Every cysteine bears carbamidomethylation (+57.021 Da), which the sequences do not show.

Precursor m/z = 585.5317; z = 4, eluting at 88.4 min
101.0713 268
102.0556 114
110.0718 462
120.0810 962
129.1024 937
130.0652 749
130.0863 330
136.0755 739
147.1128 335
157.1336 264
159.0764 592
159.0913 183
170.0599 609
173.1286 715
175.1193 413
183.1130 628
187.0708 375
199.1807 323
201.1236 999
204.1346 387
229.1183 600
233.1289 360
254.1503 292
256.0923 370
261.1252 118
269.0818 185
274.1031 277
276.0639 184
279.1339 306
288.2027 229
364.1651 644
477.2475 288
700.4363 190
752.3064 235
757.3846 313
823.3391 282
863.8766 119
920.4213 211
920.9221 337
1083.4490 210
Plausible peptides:
1. LDASILEDRDKPYACDICGK (0.99)
Molecular formula: C98H159N27O35S2
Explained intensity: 46%
Cleavages seen: 10 of 19
Species: Homo sapiens
Neutral mass: 2338.098 Da
Fragment ions: 102.06 = immonium E, 129.10 = y1-H2O, 130.09 = y1-NH3, 136.08 = immonium Y, 147.11 = y1, 201.12 = a2, 204.13 = y2, 229.12 = b2, 256.09 = internal DAS-H2O, 274.10 = internal DAS, 364.17 = y3, 477.25 = y4, 752.31 = y6, 823.34 = y7, 863.88 = y14(2+), 920.42 = y15(2+), 920.92 = y15(2+) iso1, 1083.45 = y9

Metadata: Organism of origin: Homo sapiens. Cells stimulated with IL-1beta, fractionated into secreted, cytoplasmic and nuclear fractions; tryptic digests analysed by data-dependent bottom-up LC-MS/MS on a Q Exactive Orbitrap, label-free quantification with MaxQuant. Recorded for this sample: strain: HUVEC (primary human umbilical vein endothelial cells); material: endothelial cells; treatment: interleukin 1-beta; extract: nuclear protein fraction; method: label-free DDA, Q Exactive. Digestion: trypsin. Fragment ions were generated by HCD.